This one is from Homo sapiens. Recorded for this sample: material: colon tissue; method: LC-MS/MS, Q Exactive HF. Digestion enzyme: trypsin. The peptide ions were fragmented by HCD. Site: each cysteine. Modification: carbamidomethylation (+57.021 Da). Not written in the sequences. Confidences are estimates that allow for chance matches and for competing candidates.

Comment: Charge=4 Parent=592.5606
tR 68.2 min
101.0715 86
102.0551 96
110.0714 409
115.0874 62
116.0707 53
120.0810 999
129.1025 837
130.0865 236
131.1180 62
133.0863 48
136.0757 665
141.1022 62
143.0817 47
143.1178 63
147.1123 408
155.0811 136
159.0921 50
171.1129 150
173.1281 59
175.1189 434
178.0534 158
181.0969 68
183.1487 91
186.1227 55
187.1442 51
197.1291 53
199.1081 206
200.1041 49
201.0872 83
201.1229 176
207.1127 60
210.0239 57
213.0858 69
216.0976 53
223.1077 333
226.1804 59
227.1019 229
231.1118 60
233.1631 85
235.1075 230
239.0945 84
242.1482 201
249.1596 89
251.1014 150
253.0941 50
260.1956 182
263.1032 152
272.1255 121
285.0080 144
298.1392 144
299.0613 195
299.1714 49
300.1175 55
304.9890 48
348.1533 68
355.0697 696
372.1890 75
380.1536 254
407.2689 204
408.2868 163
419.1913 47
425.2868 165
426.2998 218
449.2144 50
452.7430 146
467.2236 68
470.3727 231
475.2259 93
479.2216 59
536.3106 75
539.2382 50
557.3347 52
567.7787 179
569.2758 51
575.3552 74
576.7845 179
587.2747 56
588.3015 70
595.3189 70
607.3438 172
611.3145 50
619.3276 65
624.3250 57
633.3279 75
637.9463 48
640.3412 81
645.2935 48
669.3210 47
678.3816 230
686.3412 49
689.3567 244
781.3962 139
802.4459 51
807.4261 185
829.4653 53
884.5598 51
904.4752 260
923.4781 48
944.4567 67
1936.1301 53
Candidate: AGKDNTVIDHTLPTPEAAEFLK
Assignment confidence: confident
Molecular formula: C105H167N27O35; Share of listed intensity explained: 43%; Bond coverage: 13 of 21; Organism: Homo sapiens; Measured neutral mass: 2366.213 Da
Fragment ions: 120.0810 b3-H2O^2, 129.1025 y1-H2O, 110.0714 H immonium, 147.1123 y1, 904.4752 y8, 130.0865 y1-NH3, 235.1075 b5-NH3^2, 678.3816 y6, 407.2689 y3, 807.4261 y7, 260.1956 y2, 567.7787 b11-H2O^2, 576.7845 b11^2, 607.3438 y5, 452.7430 y8^2, 298.1392 int(PEA), 272.1255 int(EAA), 102.0551 E immonium, 101.0715 a2, 536.3106 y4, 372.1890 b4, 633.3279 b12^2, 588.3015 prec-NH3^4, 467.2236 int(IDHT), 348.1533 int(AEF), 624.3250 b12-H2O^2, 587.2747 b6, 569.2758 b6-H2O, 611.3145 b18^3, 449.2144 b9-NH3^2, 686.3412 b7, 669.3210 b7-NH3, 419.1913 int(AAEF)